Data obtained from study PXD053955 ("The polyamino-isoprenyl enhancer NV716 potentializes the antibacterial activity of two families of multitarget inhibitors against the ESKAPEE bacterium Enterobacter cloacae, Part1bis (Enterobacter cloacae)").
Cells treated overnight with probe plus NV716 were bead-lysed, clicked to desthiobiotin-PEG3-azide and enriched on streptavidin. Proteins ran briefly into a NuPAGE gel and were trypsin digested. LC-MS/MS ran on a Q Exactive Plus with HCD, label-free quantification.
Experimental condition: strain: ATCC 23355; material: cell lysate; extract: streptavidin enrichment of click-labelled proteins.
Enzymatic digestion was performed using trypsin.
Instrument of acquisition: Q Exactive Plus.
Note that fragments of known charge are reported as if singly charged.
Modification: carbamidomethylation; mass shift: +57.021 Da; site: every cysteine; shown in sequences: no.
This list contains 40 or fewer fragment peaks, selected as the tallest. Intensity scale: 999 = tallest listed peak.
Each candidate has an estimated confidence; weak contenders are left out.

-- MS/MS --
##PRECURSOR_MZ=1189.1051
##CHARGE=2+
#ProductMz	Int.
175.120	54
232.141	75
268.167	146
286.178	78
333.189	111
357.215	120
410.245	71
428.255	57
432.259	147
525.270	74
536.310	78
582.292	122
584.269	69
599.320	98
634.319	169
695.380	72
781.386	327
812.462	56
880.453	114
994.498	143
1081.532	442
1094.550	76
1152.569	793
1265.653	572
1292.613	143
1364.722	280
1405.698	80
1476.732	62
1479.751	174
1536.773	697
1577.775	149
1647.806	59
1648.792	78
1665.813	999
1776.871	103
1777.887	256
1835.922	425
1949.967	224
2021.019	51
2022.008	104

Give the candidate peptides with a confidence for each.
{"ATLAANGIEGDVIASNVFSDVTGR": "99%"}

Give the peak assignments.
mz,ion
1665.81,y16
1152.57,y11
1536.77,y15
1265.65,y12
1081.53,y10
1835.92,y18
781.39,y7
1364.72,y13
1949.97,y19
1479.75,y14
634.32,y6
432.26,y4
268.17,b3-H2O
994.50,y9
582.29,b7-NH3
357.22,b4
880.45,y8
333.19,y3
2022.01,y20 isotope
599.32,b7
286.18,b3
1648.79,y16-NH3
1094.55,b12-H2O
232.14,y2
525.27,b6-NH3
695.38,b8-NH3
410.25,b5-H2O
1647.81,y16-H2O
428.26,b5
175.12,y1
2021.02,y20

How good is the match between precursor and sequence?
The computed m/z is 1189.1033; the error is therefore +1.5 ppm.

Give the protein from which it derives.
Ribosomal RNA small subunit methyltransferase C (rsmC, A0A7H8U9D0), residues 238 to 261.

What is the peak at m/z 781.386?
Assignment for m/z 781.386: y7, i.e. the last 7 residues (FSDVTGR), charge 1+.